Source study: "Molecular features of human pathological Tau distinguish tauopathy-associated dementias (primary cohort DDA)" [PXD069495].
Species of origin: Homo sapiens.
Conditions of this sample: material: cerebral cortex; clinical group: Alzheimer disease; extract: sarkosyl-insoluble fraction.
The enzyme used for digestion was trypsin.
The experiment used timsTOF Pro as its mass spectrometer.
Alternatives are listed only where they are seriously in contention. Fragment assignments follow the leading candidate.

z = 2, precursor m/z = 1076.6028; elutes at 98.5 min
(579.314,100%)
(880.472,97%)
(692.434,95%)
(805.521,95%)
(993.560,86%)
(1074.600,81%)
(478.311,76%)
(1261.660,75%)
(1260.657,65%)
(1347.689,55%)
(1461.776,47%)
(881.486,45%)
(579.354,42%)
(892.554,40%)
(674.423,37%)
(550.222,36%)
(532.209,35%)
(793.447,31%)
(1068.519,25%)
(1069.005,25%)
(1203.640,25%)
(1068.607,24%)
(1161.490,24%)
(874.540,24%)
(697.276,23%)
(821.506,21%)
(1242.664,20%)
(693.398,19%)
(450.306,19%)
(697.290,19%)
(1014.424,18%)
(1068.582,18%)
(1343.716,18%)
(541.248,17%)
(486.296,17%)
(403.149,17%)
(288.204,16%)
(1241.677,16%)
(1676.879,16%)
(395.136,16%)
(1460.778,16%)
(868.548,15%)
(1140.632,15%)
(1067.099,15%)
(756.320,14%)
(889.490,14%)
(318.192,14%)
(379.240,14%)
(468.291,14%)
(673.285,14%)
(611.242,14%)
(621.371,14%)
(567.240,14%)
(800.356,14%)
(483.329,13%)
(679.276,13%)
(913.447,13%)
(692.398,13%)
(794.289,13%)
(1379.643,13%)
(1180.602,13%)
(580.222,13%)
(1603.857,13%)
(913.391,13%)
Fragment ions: {"692.434": "b7", "805.521": "b8", "1074.600": "y9", "478.311": "b5", "1261.660": "y11 isotope", "1260.657": "y11", "1347.689": "y12", "579.354": "b6", "892.554": "b9", "674.423": "b7-H2O", "1203.640": "y10", "874.540": "b9-H2O", "1242.664": "y11-H2O", "450.306": "a5", "288.204": "y2", "1676.879": "b16-H2O", "1460.778": "y13", "379.240": "b4", "621.371": "y5"}
Interpretation: APPLVTLLSGEPEVQYVALR - confident
Molecular formula: C99H162N24O29 | Monoisotopic mass: 2151.1940 Da | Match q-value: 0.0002 | Protein: AP-2 complex subunit beta (AP2B1, P63010) | Protein positions: 285-304 | Taxon: Homo sapiens | Observed mass: 2151.191 Da | Cleavage: one end was not made by the enzyme